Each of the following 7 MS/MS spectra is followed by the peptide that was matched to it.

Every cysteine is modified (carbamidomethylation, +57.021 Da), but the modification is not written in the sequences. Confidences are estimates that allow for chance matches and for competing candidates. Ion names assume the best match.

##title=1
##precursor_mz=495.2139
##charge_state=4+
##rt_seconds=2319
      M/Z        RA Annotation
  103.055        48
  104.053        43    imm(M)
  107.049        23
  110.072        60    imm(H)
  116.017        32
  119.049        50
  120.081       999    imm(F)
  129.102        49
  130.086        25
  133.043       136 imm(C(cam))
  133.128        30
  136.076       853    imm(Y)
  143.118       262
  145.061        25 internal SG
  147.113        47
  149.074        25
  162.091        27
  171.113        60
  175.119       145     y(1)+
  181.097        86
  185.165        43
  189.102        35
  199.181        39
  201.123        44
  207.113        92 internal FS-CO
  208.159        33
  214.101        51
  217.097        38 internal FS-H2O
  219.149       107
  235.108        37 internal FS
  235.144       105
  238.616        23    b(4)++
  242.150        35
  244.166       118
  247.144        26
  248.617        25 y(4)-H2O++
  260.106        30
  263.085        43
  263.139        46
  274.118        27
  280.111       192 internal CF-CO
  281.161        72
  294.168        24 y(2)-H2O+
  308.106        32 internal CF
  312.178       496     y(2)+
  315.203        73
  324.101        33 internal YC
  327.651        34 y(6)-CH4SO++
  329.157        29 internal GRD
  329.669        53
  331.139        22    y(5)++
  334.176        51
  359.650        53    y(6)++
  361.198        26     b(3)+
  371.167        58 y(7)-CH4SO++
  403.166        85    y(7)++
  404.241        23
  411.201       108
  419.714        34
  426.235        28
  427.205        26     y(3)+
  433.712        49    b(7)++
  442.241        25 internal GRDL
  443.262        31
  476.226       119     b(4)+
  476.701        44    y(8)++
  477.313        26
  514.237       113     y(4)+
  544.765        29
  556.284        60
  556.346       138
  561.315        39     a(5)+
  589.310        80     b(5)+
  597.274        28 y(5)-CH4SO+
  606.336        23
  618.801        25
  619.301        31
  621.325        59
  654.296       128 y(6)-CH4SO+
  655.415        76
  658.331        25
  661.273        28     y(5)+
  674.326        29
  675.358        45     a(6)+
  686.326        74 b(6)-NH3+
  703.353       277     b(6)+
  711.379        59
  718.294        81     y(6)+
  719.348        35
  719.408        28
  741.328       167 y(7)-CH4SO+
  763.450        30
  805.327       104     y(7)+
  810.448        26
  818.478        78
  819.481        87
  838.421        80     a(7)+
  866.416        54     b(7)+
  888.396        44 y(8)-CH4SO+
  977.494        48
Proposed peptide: FGRDLNYCFSGM(ox)SDHR
Match probability: 99%
Alternative assignments: none close
Calculated monoisotopic mass: 1976.8258 Da
Precursor mass error: +0.4 ppm
Residues the ladder does not order: F1-R3

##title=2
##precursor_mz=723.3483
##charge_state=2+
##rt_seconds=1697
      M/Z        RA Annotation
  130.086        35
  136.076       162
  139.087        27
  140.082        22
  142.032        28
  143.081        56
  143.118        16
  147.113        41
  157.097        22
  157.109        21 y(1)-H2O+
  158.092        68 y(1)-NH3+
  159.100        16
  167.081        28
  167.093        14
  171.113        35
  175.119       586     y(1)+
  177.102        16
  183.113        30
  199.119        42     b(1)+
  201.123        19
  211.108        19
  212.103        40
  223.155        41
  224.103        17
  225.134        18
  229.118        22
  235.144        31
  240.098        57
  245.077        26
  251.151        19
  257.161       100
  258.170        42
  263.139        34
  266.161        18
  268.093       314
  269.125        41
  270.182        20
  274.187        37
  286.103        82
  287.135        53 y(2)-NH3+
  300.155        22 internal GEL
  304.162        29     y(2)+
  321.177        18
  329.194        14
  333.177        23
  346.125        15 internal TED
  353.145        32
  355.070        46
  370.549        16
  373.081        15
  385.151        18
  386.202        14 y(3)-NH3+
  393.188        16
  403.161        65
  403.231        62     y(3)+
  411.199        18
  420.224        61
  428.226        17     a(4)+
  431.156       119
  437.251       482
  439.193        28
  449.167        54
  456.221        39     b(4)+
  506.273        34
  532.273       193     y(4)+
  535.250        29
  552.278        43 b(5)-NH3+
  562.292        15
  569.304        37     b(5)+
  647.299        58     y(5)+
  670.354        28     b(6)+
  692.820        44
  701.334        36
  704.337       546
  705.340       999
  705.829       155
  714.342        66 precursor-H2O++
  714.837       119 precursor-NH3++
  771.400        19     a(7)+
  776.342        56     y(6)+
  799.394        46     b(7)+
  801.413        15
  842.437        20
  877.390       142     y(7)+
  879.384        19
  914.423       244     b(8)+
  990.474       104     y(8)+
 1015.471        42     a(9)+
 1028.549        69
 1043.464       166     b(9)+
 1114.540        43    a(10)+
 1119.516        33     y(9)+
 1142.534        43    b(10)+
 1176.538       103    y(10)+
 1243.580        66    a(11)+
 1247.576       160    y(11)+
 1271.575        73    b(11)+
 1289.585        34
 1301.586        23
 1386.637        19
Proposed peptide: (ac)-RAGELTEDEVER
Match probability: 99%
Alternative assignments: none close
Calculated monoisotopic mass: 1444.6794 Da
Precursor mass error: +1.8 ppm
Taxon: Homo sapiens
Residues the ladder does not order: none

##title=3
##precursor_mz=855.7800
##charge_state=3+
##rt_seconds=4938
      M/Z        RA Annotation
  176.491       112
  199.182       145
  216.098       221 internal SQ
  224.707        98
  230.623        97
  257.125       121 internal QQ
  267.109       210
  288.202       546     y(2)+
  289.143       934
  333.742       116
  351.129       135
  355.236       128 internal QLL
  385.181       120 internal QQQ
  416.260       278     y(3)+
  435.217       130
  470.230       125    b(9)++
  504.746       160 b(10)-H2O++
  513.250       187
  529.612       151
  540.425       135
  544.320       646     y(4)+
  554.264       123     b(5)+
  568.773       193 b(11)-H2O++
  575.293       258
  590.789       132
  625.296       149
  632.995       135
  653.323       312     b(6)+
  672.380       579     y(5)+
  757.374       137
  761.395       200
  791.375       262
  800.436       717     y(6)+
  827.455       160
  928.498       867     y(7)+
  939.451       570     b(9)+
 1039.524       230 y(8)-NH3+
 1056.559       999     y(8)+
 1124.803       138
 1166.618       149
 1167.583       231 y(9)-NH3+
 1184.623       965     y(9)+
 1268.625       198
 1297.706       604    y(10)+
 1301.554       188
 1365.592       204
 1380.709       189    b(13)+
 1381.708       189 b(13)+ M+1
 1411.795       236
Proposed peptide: SSHLEVSQASQLLQQQQQQQLR as its M+1 isotope
Match probability: 90%
Alternative assignments: none close
Calculated monoisotopic mass: 2563.3103 Da
Taxon: Homo sapiens
Residues the ladder does not order: S1-E5, S7-A9, S10-L12, L21-R22

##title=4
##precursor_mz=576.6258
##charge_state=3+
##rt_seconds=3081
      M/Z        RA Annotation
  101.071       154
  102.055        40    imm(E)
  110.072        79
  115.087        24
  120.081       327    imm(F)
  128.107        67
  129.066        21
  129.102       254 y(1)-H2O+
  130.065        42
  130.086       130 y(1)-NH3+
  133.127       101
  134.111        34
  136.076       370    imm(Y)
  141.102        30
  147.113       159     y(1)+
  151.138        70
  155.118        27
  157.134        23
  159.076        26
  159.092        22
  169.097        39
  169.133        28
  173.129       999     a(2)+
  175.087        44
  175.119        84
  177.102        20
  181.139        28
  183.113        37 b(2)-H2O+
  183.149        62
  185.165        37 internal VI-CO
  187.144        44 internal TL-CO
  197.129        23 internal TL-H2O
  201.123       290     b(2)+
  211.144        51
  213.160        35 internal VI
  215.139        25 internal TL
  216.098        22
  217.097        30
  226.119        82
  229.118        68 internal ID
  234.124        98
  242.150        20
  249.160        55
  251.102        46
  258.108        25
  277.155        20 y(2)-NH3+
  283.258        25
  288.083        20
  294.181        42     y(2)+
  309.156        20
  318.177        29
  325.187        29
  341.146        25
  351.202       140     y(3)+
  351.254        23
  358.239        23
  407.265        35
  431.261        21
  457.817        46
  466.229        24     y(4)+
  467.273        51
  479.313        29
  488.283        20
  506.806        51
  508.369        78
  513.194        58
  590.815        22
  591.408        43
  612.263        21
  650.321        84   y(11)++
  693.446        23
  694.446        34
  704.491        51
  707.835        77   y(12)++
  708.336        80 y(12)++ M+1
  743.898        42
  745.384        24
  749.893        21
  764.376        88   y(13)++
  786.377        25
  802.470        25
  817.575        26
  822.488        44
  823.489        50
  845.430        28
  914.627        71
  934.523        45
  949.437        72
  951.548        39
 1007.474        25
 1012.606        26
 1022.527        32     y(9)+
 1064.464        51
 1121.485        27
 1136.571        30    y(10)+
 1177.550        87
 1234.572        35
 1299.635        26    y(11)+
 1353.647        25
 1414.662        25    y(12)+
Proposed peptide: TVIDYNGERTLDGFK
Match probability: 99%
Alternative assignments: none close
Calculated monoisotopic mass: 1726.8526 Da
Precursor mass error: +1.7 ppm
Taxon: Homo sapiens
Residues the ladder does not order: T1-V2, G7-L11

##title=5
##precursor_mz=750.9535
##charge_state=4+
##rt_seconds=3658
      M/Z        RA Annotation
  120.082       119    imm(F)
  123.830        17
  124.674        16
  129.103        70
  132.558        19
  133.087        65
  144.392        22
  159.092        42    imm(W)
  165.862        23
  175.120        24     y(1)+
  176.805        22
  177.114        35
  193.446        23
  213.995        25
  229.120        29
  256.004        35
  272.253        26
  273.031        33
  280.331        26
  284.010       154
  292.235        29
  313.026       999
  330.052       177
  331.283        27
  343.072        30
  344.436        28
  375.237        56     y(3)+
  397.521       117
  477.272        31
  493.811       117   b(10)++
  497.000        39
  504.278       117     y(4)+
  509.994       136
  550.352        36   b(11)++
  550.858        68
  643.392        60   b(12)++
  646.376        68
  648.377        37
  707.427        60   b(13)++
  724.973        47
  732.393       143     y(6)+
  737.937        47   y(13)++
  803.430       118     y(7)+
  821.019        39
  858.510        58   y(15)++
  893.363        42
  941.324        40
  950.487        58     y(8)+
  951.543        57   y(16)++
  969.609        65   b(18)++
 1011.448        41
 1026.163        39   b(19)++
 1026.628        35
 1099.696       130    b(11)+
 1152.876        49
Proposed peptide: AGKPHLVLGLLWQIIKIGLFADIELSR
Match probability: 90%
Alternative assignments: none close
Calculated monoisotopic mass: 2999.7688 Da
Precursor mass error: +5.4 ppm
Taxon: Homo sapiens
Residues the ladder does not order: A1-L10, I15-G18, D22-I23, L25-S26

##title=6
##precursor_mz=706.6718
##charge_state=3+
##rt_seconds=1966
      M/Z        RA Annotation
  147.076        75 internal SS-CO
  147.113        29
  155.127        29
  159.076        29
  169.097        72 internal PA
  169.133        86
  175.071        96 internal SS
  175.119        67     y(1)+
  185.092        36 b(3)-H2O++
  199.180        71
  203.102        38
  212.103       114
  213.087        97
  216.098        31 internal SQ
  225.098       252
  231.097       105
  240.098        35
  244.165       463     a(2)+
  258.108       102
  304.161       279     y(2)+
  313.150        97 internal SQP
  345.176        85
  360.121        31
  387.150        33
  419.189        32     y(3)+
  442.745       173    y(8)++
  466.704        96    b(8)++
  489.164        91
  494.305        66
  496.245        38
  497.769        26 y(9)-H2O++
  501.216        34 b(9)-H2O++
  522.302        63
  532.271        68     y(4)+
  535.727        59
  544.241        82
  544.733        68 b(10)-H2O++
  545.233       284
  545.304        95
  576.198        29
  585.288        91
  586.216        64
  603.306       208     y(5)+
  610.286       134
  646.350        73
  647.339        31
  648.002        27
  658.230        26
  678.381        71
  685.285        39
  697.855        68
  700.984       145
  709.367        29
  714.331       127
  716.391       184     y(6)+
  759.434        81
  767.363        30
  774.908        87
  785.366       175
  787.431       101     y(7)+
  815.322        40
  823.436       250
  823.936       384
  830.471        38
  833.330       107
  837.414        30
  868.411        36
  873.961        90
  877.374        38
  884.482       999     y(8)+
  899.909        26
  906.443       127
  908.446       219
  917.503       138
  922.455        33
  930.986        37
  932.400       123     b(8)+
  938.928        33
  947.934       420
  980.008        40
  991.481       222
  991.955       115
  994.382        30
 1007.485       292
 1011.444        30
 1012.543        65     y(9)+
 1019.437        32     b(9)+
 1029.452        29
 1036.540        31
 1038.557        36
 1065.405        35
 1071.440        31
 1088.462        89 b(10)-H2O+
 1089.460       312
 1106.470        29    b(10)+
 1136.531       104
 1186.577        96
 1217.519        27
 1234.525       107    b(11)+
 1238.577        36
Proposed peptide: (ac)-KTDDVEAMSSQPALALDER
Match probability: 98%
Alternative assignments: none close
Calculated monoisotopic mass: 2116.9947 Da
Precursor mass error: -0.5 ppm
Taxon: Homo sapiens
Residues the ladder does not order: K1-M8

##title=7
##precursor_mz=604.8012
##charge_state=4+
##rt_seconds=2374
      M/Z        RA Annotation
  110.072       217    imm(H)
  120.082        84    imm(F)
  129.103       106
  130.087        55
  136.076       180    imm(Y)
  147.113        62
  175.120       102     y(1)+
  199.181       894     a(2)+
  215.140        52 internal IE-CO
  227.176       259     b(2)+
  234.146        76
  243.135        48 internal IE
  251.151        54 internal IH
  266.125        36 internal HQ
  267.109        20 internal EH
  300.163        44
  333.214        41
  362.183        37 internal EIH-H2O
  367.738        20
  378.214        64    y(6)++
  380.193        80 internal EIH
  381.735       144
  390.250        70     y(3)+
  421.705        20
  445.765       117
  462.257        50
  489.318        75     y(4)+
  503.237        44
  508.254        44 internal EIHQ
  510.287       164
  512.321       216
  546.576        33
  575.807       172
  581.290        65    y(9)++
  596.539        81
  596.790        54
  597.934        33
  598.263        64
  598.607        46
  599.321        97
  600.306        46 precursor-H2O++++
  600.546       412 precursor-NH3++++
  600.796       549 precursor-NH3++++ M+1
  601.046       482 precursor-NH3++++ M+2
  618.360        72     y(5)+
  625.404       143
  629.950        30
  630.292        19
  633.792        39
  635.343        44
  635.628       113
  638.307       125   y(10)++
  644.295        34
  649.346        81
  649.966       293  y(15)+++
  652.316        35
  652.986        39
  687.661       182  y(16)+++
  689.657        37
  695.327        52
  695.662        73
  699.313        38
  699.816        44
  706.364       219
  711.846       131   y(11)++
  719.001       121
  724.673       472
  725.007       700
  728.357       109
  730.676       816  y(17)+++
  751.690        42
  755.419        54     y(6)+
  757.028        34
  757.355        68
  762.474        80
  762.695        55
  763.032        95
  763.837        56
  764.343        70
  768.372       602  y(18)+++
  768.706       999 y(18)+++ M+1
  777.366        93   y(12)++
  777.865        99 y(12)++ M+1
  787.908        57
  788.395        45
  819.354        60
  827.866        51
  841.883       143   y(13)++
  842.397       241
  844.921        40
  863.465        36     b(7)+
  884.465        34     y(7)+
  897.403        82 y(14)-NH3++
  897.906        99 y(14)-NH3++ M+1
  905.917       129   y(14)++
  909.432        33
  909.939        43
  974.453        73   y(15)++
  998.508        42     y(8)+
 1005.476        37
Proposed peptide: IIEIHQEMFNYNEHEVSKR
Match probability: 99%
Alternative assignments: none close
Calculated monoisotopic mass: 2415.1641 Da
Precursor mass error: +4.8 ppm
Taxon: Homo sapiens
Residues the ladder does not order: S17-K18

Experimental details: The sample derives from Homo sapiens. The proteins had been digested by trypsin. Fragmentation technique: HCD.